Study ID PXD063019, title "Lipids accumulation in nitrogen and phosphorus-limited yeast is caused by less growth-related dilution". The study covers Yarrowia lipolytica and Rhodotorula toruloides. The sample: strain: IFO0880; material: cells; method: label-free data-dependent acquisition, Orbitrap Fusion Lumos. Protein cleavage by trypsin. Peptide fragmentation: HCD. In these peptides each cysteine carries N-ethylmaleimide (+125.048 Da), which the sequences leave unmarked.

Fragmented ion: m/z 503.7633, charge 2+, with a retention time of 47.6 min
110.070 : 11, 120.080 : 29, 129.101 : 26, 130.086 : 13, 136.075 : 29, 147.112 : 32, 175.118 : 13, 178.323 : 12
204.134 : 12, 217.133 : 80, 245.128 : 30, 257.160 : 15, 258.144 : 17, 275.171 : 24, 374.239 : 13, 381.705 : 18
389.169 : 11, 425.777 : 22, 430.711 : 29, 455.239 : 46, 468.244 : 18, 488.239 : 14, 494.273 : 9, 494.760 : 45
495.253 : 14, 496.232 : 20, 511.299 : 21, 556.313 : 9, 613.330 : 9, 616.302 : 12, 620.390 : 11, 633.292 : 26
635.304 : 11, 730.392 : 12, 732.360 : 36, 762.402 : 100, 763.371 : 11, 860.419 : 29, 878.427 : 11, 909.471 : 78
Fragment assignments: 147.112 -> y1, 275.171 -> y2, 374.239 -> y3, 511.299 -> y4, 762.402 -> y7, 381.705 -> y7^2, 909.471 -> y8, 455.239 -> y8^2, 245.128 -> b2, 496.232 -> b5, 633.292 -> b6, 732.360 -> b7, 860.419 -> b8, 430.711 -> b8^2, 129.101 -> y1-H2O, 130.086 -> y1-NH3, 257.160 -> y2-H2O, 258.144 -> y2-NH3, 494.273 -> y4-NH3, 217.133 -> a2, 494.760 -> parent-H2O^2, 495.253 -> parent-NH3^2, 389.169 -> internal GGHH, 110.070 -> imm(H), 120.080 -> imm(F)
Top hit: PFGGHHVQK
Estimated probability: 99%
Modified residues: none; Molecular formula: C46H67N15O11; Matched intensity: 79%; Measured neutral mass: 1005.512 Da; Cleavage: one end was not made by the enzyme; Order not shown by the fragments: G3-H5